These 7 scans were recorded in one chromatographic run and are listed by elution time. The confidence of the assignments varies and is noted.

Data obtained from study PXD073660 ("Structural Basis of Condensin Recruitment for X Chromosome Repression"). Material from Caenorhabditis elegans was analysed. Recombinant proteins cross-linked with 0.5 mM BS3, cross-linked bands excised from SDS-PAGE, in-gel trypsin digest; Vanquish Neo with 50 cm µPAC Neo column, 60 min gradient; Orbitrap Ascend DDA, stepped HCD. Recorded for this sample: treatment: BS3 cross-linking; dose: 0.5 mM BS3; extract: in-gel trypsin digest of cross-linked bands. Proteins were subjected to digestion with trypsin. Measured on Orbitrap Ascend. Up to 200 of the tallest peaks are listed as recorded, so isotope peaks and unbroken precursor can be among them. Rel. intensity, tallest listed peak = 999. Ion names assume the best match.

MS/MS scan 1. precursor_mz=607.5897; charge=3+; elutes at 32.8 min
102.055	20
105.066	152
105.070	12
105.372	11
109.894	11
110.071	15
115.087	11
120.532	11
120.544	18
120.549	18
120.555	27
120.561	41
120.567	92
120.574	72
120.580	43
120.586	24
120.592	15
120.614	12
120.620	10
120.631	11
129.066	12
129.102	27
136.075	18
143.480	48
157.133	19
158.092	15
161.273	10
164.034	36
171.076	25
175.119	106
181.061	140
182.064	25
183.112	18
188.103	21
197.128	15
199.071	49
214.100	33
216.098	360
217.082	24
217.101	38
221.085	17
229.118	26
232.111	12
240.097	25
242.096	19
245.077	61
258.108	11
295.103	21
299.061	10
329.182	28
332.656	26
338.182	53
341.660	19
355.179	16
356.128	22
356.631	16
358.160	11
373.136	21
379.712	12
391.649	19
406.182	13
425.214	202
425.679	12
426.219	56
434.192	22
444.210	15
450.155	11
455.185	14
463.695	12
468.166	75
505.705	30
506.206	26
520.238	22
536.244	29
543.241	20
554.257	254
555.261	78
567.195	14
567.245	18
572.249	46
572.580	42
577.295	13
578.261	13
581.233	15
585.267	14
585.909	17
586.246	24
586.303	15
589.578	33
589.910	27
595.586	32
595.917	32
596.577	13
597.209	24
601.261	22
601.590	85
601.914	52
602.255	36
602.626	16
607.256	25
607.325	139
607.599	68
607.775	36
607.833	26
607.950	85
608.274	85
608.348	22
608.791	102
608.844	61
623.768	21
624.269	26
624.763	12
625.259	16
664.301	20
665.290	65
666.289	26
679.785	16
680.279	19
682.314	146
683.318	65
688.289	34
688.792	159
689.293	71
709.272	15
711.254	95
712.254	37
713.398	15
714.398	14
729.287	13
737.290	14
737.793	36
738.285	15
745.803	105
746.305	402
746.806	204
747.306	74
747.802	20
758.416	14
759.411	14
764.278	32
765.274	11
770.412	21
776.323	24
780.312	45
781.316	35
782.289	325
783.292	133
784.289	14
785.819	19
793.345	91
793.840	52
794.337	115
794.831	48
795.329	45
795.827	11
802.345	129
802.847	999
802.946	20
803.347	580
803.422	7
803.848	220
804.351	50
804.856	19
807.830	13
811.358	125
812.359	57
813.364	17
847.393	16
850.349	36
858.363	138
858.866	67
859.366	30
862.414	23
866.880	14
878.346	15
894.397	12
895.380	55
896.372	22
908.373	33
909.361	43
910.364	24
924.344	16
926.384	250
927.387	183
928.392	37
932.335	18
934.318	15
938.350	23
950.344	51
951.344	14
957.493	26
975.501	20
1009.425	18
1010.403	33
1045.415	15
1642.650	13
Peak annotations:
ion	m/z
immonium E	102.055
immonium Y	136.075
y1-NH3	158.092
y1	175.119
a2	188.103
b2-NH3	199.071
b2	216.098
ES internal	217.082
b2 13C	217.101
ID internal	229.118
EQ-H2O internal	240.097
DE internal	245.077
EQ internal	258.108
b3	329.182
y5-H2O^2	332.656
y2	338.182
y5^2	341.660
IDE internal	358.160
DEQ internal	373.136
y6^2	406.182
y3	425.214
y3 13C	426.219
b4-H2O	450.155
y7-NH3^2	455.185
y7^2	463.695
b4	468.166
y8^2	520.238
y4-H2O	536.244
y4	554.257
y4 13C	555.261
b5	597.209
p-H2O^3	601.590
p-NH3^3	601.914
y5-H2O	664.301
y5-NH3	665.290
y5-NH3 13C	666.289
y5	682.314
y5 13C	683.318
b6	711.254
b6 13C	712.254
y12-H2O^2	737.793
b7-H2O	764.278
b7-H2O 13C	765.274
b7	782.289
b7 13C	783.292
b7 13C2	784.289
y6-H2O	793.345
y6-NH3	794.337
y6	811.358
y6 13C	812.359
y6 13C2	813.364
y14-H2O^2	858.363
y14-H2O^2 13C	858.866
y14-H2O^2 13C2	859.366
b8-NH3	878.346
b8	895.380
y7-H2O	908.373
y7-NH3	909.361
y7-NH3 13C	910.364
y7	926.384
y7 13C	927.387
y7 13C2	928.392
b9	1010.403
Best candidate: SQLDENAIDEQESYR and an aluminium ion in place of three protons (+23.958 Da), position not fixed by the fragments, fairly high

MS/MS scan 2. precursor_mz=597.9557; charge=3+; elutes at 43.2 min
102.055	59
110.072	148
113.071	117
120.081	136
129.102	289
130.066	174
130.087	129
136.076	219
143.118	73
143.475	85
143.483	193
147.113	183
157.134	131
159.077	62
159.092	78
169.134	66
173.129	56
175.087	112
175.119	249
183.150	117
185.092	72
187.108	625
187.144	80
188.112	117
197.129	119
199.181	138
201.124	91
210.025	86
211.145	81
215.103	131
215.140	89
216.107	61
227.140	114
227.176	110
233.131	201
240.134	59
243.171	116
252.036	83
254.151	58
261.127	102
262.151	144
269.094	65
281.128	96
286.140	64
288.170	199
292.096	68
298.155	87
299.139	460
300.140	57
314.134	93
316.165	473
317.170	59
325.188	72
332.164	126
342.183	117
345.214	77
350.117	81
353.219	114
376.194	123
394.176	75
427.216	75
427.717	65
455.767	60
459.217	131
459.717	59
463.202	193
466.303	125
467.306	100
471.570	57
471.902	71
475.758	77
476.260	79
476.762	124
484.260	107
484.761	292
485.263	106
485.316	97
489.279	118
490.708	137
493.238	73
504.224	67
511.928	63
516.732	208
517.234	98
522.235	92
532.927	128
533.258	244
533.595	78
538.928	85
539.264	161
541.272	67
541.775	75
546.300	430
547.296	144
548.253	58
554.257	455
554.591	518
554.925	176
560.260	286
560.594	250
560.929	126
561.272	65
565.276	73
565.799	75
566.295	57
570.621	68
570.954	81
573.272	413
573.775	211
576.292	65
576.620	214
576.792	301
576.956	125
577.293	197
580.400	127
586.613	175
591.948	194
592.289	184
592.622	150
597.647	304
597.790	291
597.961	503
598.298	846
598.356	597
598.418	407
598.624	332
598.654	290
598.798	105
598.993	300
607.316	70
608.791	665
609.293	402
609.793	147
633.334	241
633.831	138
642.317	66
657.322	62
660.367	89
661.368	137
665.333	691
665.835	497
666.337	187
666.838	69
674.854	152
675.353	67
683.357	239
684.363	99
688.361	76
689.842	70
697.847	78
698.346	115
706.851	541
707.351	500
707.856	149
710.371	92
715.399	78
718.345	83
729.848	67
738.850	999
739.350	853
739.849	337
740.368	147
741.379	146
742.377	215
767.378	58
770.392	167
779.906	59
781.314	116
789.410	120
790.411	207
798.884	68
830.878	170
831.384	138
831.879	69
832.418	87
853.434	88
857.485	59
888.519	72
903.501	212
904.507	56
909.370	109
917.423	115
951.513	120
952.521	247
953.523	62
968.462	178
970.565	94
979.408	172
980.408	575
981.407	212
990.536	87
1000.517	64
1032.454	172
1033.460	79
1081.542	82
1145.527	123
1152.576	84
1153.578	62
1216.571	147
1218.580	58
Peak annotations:
ion	m/z
immonium H	110.072
immonium W	159.092
y1	175.119
y2	262.151
b2	332.164
y6^2	342.183
y3	376.194
y8-CH4SO^2	427.216
y8-CH4SO^2 13C	427.717
y8^2	459.217
y8^2 13C	459.717
b3	463.202
y4	489.279
y9^2	516.732
y9^2 13C	517.234
y10-CH4SO^2	541.272
y10-CH4SO^2 13C	541.775
y5	546.300
y14^3	560.260
y14^3 13C	560.594
y14^3 13C2	560.929
y10^2	573.272
y10^2 13C	573.775
p-CH4SO^3	576.620
y11-CH4SO^2	576.792
p-CH4SO^3 13C	576.956
p-CH4SO^3 13C2	577.293
p-H2O^3	591.948
y11^2	608.791
y11^2 13C	609.293
y11^2 13C2	609.793
y12-CH4SO^2	633.334
y12-CH4SO^2 13C	633.831
y12^2	665.333
y12^2 13C	665.835
y12^2 13C2	666.337
y12^2 13C3	666.838
y6	683.357
y6 13C	684.363
y7	770.392
y14-H2O^2	830.878
y14-H2O^2 13C	831.384
y14-H2O^2 13C2	831.879
y8	917.423
y9-CH4SO	968.462
y9	1032.454
y9 13C	1033.460
y10-CH4SO	1081.542
y10	1145.527
y11-CH4SO	1152.576
y11-CH4SO 13C	1153.578
y11	1216.571
Best candidate: LW[+31.9898]MIALDM[+15.9949]SHGINSR, fairly high

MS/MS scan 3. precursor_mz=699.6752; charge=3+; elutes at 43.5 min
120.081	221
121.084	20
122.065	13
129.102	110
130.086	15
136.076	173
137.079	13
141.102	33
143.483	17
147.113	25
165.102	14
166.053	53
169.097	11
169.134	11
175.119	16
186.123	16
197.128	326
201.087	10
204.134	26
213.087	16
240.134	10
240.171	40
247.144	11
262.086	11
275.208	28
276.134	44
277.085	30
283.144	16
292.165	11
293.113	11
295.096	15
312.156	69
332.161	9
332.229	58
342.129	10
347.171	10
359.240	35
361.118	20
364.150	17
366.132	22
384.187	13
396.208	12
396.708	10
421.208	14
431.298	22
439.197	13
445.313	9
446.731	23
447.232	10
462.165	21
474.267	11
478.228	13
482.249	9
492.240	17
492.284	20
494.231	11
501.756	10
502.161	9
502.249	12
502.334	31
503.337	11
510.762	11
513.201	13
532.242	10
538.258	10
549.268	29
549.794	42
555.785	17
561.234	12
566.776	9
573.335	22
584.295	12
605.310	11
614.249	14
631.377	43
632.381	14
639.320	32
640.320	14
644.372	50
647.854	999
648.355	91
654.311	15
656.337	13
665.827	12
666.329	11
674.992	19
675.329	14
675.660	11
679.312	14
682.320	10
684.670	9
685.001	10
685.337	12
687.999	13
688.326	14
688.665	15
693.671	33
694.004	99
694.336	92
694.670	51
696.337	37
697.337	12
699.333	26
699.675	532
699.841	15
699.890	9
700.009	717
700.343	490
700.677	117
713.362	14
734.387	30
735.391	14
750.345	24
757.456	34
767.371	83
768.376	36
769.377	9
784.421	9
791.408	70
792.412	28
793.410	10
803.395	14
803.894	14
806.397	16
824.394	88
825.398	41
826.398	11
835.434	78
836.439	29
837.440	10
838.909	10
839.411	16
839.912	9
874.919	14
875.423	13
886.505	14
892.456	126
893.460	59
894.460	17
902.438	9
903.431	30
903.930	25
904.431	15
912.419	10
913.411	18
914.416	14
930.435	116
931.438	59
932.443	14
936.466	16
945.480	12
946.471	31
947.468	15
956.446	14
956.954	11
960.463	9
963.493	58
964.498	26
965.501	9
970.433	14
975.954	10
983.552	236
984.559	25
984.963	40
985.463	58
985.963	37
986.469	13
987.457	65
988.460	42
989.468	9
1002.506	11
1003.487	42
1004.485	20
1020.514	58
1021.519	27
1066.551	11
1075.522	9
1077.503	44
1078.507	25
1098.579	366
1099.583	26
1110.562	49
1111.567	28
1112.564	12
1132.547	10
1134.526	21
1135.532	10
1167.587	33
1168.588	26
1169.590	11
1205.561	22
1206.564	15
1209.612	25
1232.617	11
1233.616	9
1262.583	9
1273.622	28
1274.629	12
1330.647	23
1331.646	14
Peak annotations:
ion	m/z
immonium F	120.081
immonium F 13C	121.084
y1-H2O	129.102
y1-NH3	130.086
immonium Y	136.076
immonium Y 13C	137.079
y1	147.113
b2	292.165
y2	332.229
AFQ internal	347.171
C[+57.0215]EA internal	361.118
YEA internal	364.150
b6^2	384.187
y6^2	396.208
y6^2 13C	396.708
b3	421.208
y3	431.298
FQY internal	439.197
y7^2	446.731
y7^2 13C	447.232
TC[+57.0215]EA internal	462.165
y8-H2O^2	501.756
y8-NH3^2	502.249
y4	502.334
y4 13C	503.337
y8^2	510.762
y9^2	584.295
y5	631.377
y5 13C	632.381
b5	639.320
b5 13C	640.320
y10^2	665.827
y10^2 13C	666.329
p-H2O^3	693.671
p-NH3^3	694.004
p-NH3^3 13C	694.336
p-NH3^3 13C2	694.670
p^3	699.675
p^3 13C	700.009
p^3 13C2	700.343
p^3 13C3	700.677
b6-NH3	750.345
b6	767.371
b6 13C	768.376
b6 13C2	769.377
y6	791.408
y6 13C	792.412
y6 13C2	793.410
y12^2	803.395
y12^2 13C	803.894
y13^2	838.909
y13^2 13C	839.411
y13^2 13C2	839.912
y7	892.456
y7 13C	893.460
y7 13C2	894.460
a7	902.438
y14^2	903.431
y14^2 13C	903.930
y14^2 13C2	904.431
b7-H2O	912.419
b7-NH3	913.411
b7-NH3 13C	914.416
b7	930.435
b7 13C	931.438
b7 13C2	932.443
b15^2	975.954
y15^2	984.963
y15^2 13C	985.463
y15^2 13C2	985.963
y15^2 13C3	986.469
y8-H2O	1002.506
y8-NH3	1003.487
y8-NH3 13C	1004.485
y8	1020.514
y8 13C	1021.519
b8	1077.503
b8 13C	1078.507
y9	1167.587
y9 13C	1168.588
y9 13C2	1169.590
b9	1205.561
b9 13C	1206.564
y10	1330.647
y10 13C	1331.646
Best candidate: KYEAFQYFQTC[+57.0215]EAVK[+57.0215]K, medium

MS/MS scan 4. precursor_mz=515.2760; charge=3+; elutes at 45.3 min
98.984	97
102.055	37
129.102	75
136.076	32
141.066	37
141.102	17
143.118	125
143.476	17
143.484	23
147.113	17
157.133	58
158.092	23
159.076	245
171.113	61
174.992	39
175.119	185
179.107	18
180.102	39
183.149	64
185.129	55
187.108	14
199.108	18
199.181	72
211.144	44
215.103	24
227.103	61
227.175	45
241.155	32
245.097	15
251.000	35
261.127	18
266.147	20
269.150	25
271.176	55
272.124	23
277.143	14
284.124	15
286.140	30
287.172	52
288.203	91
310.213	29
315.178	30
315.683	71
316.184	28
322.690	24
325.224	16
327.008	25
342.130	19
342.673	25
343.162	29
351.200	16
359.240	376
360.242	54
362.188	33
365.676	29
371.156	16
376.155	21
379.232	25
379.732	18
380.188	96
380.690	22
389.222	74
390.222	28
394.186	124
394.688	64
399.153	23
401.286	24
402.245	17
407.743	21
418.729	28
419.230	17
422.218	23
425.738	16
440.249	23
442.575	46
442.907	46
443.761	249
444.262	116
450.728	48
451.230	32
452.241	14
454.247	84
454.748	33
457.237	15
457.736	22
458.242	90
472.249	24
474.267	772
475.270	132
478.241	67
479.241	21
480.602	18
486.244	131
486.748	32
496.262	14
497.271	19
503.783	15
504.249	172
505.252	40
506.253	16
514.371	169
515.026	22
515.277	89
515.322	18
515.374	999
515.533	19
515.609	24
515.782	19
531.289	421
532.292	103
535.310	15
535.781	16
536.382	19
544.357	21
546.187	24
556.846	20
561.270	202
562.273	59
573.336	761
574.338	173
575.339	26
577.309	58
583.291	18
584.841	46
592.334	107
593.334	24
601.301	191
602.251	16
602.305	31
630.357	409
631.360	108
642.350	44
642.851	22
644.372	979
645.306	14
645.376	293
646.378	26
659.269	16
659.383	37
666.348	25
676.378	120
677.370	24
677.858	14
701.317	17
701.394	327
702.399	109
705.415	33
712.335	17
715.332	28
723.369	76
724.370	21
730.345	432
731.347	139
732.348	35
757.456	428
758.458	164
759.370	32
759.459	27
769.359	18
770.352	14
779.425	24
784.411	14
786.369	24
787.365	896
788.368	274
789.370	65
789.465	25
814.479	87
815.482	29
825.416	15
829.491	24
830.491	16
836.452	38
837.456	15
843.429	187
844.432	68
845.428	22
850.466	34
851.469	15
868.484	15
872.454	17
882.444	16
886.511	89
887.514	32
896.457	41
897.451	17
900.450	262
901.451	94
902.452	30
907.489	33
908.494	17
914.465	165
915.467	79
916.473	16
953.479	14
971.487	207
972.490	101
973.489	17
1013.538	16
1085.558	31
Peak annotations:
ion	m/z
AV-CO internal	143.118
LA-CO internal	157.133
y1-NH3	158.092
AV internal	171.113
y1	175.119
LA internal	185.129
VD-CO internal	187.108
VD internal	215.103
LM[+15.9949] internal	261.127
y2-NH3	271.176
PE[+57.0215] internal	284.124
AVD internal	286.140
y5^2	287.172
y2	288.203
y6^2	322.690
b3-CH4SO	325.224
y3	359.240
y3 13C	360.242
LM[+15.9949]D internal	376.155
y7^2	379.232
y7^2 13C	379.732
b3	389.222
b3 13C	390.222
b6^2	394.186
b6^2 13C	394.688
DPE[+57.0215] internal	399.153
b4-CH4SO	440.249
b7^2	450.728
b7^2 13C	451.230
y4-NH3	457.237
y4	474.267
y4 13C	475.270
b8^2	486.244
b8^2 13C	486.748
b4	504.249
b4 13C	505.252
b4 13C2	506.253
p^3	515.277
b9^2	535.781
M[+15.9949]DPE[+57.0215] internal	546.187
y5	573.336
y5 13C	574.338
y5 13C2	575.339
b5-H2O	583.291
b5	601.301
b5 13C	602.305
y6	644.372
y6 13C	645.376
y6 13C2	646.378
b6-CH4SO	723.369
b6-CH4SO 13C	724.370
y7	757.456
y7 13C	758.458
a6	759.370
y7 13C2	759.459
b6-H2O	769.359
b6	787.365
b6 13C	788.368
b6 13C2	789.370
b7-CH4SO	836.452
b7-CH4SO 13C	837.456
a7	872.454
b7-H2O	882.444
b7	900.450
b7 13C	901.451
b7 13C2	902.452
b8-CH4SO	907.489
b8-CH4SO 13C	908.494
b8-H2O	953.479
b8	971.487
b8 13C	972.490
b8 13C2	973.489
Best candidate: KLM[+15.9949]DPE[+57.0215]LAVDALR, low; KLM[+15.9949]D[+57.0215]PELAVDALR, very low; KLM[+15.9949]DPELAVD[+57.0215]ALR, very low
These differ only in where the modification sits.

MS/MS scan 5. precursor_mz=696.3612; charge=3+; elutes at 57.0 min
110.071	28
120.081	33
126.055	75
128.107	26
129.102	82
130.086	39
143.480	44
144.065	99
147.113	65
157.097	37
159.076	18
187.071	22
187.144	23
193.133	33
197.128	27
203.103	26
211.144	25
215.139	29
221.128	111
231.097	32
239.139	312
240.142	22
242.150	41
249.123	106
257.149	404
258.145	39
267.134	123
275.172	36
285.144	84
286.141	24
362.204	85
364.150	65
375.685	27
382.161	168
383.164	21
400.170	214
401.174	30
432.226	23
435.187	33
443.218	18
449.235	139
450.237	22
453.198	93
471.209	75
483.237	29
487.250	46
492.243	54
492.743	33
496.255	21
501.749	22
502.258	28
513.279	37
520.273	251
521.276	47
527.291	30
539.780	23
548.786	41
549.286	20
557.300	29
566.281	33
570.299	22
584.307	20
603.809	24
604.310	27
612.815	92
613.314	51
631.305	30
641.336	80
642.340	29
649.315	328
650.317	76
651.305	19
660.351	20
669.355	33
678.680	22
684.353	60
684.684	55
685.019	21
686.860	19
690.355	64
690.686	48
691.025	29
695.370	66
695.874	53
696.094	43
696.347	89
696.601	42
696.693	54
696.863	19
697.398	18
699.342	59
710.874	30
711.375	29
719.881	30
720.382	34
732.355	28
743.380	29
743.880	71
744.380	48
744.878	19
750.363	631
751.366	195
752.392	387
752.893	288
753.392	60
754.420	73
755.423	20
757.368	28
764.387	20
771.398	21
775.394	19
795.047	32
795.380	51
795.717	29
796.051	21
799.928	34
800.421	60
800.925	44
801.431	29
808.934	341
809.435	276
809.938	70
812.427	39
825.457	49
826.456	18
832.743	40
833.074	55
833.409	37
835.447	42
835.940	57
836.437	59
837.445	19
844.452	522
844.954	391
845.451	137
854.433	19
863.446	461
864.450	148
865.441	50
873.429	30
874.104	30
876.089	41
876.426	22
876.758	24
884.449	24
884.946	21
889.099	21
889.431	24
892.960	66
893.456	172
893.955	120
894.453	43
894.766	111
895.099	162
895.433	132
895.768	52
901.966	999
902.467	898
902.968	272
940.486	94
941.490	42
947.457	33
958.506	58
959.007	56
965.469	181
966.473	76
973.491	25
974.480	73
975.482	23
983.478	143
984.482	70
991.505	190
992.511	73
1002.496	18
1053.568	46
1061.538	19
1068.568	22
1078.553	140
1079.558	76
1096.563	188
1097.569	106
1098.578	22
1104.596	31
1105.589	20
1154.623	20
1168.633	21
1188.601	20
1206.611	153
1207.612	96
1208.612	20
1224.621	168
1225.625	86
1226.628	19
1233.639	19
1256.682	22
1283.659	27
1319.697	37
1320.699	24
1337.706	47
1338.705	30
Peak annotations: none made
Best candidate: unassigned

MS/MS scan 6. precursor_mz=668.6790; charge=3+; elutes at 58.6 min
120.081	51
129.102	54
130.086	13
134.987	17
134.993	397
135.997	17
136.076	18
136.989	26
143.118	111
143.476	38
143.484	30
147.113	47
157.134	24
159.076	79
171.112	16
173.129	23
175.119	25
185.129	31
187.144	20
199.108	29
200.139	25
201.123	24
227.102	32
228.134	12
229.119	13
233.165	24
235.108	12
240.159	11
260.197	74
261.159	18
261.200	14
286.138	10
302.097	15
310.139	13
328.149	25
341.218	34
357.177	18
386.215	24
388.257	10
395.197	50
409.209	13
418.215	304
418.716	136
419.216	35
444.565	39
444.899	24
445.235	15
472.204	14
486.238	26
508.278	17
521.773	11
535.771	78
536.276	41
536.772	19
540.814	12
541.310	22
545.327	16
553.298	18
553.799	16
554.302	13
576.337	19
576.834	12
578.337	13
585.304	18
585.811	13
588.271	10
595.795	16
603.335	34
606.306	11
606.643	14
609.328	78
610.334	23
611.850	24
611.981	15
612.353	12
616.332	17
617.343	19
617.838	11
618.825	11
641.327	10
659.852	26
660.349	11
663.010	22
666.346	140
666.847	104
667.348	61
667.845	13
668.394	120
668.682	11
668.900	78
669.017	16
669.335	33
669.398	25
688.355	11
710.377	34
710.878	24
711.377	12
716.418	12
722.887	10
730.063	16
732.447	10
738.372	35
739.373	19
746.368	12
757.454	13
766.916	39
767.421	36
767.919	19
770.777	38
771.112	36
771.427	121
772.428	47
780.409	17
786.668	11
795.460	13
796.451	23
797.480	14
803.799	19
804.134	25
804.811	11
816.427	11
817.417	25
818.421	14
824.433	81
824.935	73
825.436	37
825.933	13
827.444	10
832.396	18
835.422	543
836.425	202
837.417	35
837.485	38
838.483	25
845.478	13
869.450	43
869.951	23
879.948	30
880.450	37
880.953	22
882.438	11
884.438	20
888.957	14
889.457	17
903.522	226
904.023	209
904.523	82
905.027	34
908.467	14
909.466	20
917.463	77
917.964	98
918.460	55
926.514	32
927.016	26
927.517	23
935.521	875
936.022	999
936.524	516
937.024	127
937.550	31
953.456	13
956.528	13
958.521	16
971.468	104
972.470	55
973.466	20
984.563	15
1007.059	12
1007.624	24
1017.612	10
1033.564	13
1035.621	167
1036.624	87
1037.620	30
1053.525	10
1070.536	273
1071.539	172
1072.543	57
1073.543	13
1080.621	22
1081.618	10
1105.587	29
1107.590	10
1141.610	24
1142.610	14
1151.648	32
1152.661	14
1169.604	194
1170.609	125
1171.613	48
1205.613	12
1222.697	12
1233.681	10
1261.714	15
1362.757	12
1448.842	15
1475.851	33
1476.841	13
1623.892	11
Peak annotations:
ion	m/z
immonium F	120.081
y1-H2O	129.102
y1-NH3	130.086
a2	143.118
y1	147.113
b2	171.112
y2	260.197
y2 13C	261.200
b3	357.177
b4	472.204
y9^2	553.298
y9^2 13C	553.799
y9^2 13C2	554.302
y5	603.335
y15^3	611.981
y10^2	617.343
p-NH3^3	663.010
p^3	668.682
p^3 13C	669.017
y12^2	710.377
y12^2 13C	710.878
y12^2 13C2	711.377
y6	716.418
y13^2	766.916
y13^2 13C	767.421
y13^2 13C2	767.919
y14^2	824.433
y14^2 13C	824.935
y14^2 13C2	825.436
y14^2 13C3	825.933
y7-NH3	827.444
y15-H2O^2	908.467
y15^2	917.463
y15^2 13C	917.964
y15^2 13C2	918.460
y8	958.521
y9	1105.587
y10	1233.681
Best candidate: GIE[+57.0215]DLGEKFNQLDLDLK, very low; [+57.0215]-GIEDLGEKFNQLDLDLK, very low
These differ only in where the modification sits.

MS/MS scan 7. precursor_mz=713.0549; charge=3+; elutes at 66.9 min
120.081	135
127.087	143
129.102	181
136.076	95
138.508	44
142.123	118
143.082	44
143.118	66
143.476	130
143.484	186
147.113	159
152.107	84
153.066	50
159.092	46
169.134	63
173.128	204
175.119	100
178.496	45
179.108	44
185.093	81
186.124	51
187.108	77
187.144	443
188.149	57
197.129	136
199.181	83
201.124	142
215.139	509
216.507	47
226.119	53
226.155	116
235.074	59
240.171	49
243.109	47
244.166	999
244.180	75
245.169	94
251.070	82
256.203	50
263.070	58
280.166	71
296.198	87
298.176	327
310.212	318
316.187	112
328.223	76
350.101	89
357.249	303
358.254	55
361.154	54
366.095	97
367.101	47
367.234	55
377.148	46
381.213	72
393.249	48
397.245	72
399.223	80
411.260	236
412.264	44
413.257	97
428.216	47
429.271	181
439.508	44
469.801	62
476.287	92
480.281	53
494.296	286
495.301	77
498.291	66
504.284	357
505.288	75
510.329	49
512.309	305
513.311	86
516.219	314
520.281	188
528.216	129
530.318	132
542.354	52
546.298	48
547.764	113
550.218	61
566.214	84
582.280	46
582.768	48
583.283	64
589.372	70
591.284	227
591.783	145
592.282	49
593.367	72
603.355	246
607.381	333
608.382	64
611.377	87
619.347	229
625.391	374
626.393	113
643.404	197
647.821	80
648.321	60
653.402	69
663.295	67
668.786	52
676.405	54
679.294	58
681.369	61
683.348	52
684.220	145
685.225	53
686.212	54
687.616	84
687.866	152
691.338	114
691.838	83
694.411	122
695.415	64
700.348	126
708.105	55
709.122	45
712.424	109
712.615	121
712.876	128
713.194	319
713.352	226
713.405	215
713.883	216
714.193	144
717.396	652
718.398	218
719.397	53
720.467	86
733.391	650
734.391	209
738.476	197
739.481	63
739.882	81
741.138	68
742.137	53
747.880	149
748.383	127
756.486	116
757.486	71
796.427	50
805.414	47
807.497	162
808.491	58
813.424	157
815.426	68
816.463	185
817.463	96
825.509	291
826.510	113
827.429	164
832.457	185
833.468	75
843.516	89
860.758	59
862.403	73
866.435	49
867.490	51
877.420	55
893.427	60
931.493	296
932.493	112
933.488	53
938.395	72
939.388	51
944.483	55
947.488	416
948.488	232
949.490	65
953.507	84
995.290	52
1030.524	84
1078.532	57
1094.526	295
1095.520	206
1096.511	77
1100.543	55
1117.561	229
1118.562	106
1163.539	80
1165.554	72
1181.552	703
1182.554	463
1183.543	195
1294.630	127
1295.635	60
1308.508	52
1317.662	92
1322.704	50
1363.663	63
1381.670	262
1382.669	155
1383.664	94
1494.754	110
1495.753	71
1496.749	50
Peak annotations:
ion	m/z
y1-H2O	129.102
y1	147.113
LS-CO internal	173.128
a2	187.144
a2 13C	188.149
b2-H2O	197.129
LS internal	201.124
b2	215.139
y2-H2O	226.155
y2	244.166
y2 13C	245.169
SM[+31.9898] internal	251.070
TIT-H2O internal	298.176
b3-H2O	310.212
TIT internal	316.187
b3	328.223
y3	357.249
y3 13C	358.254
NVM[+15.9949] internal	361.154
SM[+31.9898]D internal	366.095
SM[+31.9898]D internal 13C	367.101
b4-H2O	411.260
b4-H2O 13C	412.264
DVNV internal	428.216
b4	429.271
y4	504.284
y4 13C	505.288
b5-H2O	512.309
b5-H2O 13C	513.311
b5	530.318
y9^2	547.764
y10-H2O^2	582.280
y10-NH3^2	582.768
y10^2	591.284
y10^2 13C	591.783
y10^2 13C2	592.282
y5	603.355
b6-H2O	625.391
b6-H2O 13C	626.393
b6	643.404
y11^2	647.821
y11^2 13C	648.321
y6-CH4SO	653.402
y12^2	691.338
y12^2 13C	691.838
y6	717.396
y6 13C	718.398
y6 13C2	719.397
b7-H2O	738.476
b7-H2O 13C	739.481
y13^2	747.880
y13^2 13C	748.383
b7	756.486
b7 13C	757.486
y7	816.463
y7 13C	817.463
b8-H2O	825.509
b8-H2O 13C	826.510
b8	843.516
y8-CH4SO	867.490
y8	931.493
y8 13C	932.493
y17-NH3^2	953.507
y9-CH4SO	1030.524
y9	1094.526
y9 13C	1095.520
y10-CH4SO	1117.561
y10-CH4SO 13C	1118.562
y10-H2O	1163.539
y10	1181.552
y10 13C	1182.554
y11	1294.630
y11 13C	1295.635
y12-H2O	1363.663
y12	1381.670
y12 13C	1382.669
y12 13C2	1383.664
y13	1494.754
y13 13C	1495.753
y13 13C2	1496.749
Best candidate: LTITTILSLSM[+31.9898]DVNVM[+15.9949]LPK, fairly high